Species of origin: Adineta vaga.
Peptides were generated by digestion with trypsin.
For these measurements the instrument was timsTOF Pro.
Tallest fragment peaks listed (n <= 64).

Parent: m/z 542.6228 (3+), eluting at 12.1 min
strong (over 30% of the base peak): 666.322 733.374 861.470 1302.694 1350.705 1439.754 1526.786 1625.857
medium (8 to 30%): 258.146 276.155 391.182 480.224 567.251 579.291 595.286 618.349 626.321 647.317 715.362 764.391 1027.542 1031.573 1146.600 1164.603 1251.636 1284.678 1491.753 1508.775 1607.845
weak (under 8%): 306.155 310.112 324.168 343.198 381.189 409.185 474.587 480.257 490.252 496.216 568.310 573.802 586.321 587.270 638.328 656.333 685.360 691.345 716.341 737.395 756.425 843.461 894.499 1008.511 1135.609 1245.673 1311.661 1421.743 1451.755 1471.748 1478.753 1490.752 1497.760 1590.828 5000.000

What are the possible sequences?
VSHGVDAVKDKVDEK [0.99]

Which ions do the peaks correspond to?
1625.857	prec
1439.754	y13
1526.786	y14
1302.694	y12
733.374	y6
666.322	b7
861.470	y7
1350.705	b13
1508.775	y14-H2O
595.286	b6
618.349	y5
1146.600	y10
1031.573	y9
715.362	y6-H2O
258.146	y2-H2O
391.182	y3
1284.678	y12-H2O
276.155	y2
638.328	a7
573.802	y10++
381.189	b4
843.461	y7-H2O
1008.511	b10
306.155	b3-H2O
409.185	int(HGVD)
490.252	y4
1245.673	y11
343.198	int(VKD)
1421.743	y13-H2O
716.341	y6-NH3
324.168	b3
480.257	b5

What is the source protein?
DAGKc domain-containing protein (VCS650_LOCUS8526, A0A813YL86, Adineta steineri), residues 213 to 227 (not unique: other genes encoding it, 3).

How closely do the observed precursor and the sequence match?
Calculated m/z 542.6213 implies an error of +2.8 ppm.

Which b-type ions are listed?
b3, b4, b5, b6, b7, b10 and b13.